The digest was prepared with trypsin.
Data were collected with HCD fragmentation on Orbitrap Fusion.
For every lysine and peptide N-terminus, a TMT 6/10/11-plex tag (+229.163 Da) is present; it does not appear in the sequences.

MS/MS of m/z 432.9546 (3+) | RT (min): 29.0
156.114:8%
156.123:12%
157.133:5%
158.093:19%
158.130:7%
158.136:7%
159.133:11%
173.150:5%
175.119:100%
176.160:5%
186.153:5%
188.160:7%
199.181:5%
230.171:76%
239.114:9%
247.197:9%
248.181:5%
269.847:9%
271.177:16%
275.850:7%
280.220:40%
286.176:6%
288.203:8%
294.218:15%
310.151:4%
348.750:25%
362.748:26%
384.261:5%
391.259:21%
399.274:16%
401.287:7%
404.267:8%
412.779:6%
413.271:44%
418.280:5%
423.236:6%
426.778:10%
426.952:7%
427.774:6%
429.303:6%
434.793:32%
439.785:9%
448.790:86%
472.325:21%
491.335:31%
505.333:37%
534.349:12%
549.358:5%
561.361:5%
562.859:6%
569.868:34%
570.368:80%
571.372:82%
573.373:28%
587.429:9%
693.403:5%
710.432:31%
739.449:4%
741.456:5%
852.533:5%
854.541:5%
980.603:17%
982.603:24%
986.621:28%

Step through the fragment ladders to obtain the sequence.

Charge 3+ and m/z 432.9546 put the neutral mass of the precursor at 1295.842 Da.

y ladder, starting at 19.018 for water plus a proton, read from the C-terminus:
y1 175.119: +156.101 = R
y2 288.203: +113.084 = L/I
y3 401.287: +113.084 = L/I
y4 472.325: +71.038 = A
y5 573.373: +101.048 = T
y6 710.432: +137.059 = H
The whole peptide (MH+) lies 586.42 above the last y ion, matching K(+229.16) with the terminal +229.16

The peptide comes out as KHTALLR, calculated mass 1295.844 Da. The mass differences alone cannot distinguish L from I.

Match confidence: almost certain, 99%
Matched peaks: 175.119 y1, 448.790 b4 2+, 230.171 intact tag, 413.271 b3 2+, 505.333 b5 2+, 710.432 y6, 573.373 y5, 362.748 b2 2+, 472.325 y4, 158.093 y1-NH3, 271.177 y2-NH3, 294.218 b1 2+, 439.785 b4-H2O 2+, 239.114 internal HT, 587.429 b1, 288.203 y2, 404.267 b3-H2O 2+, 401.287 y3, 426.952 p-H2O 3+, 423.236 internal HTAL, 286.176 internal TAL, 384.261 y3-NH3, 693.403 y6-NH3, 310.151 internal HTA